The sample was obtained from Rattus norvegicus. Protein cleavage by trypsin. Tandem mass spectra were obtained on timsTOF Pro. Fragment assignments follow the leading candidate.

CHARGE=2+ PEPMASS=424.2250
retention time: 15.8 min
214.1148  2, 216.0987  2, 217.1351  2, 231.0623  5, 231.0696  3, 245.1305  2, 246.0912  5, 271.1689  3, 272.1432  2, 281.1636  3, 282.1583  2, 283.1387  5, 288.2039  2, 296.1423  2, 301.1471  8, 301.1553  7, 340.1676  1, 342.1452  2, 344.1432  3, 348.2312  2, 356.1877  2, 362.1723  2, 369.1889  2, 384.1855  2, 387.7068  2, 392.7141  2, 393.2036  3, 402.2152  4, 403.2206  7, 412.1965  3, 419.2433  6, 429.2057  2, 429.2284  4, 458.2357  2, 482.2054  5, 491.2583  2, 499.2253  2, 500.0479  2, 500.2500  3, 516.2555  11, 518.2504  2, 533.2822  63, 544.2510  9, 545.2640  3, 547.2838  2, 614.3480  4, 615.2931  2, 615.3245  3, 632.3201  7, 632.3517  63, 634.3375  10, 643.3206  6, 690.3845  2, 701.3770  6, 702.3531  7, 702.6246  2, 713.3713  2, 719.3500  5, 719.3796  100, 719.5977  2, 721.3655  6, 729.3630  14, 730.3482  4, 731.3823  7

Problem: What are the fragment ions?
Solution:
y2 +LR	288.2039
y3 +M	419.2433
y4 +N	533.2822
y5 +V	632.3517
y6 +S	719.3796
b2 +[+57.0215]-AS	216.0987
b4 +VN	429.2057
y3-NH3	402.2152
y4-NH3	516.2555
y5-NH3	615.3245
y6-H2O	701.3770
y6-NH3	702.3531
internal ML-CO	217.1351
internal ML	245.1305
internal NM	246.0912
internal SVN-H2O	283.1387
internal SVN	301.1471

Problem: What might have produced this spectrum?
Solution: [+57.0215]-ASVNMLR
How sure: highly likely, 85%

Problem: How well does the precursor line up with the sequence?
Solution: With a calculated m/z of 424.2264, the error comes to -3.2 ppm.

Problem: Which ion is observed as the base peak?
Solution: The ion y6 gives the peak at m/z 719.3796; it corresponds to the last 6 residues (SVNMLR), charge 1+.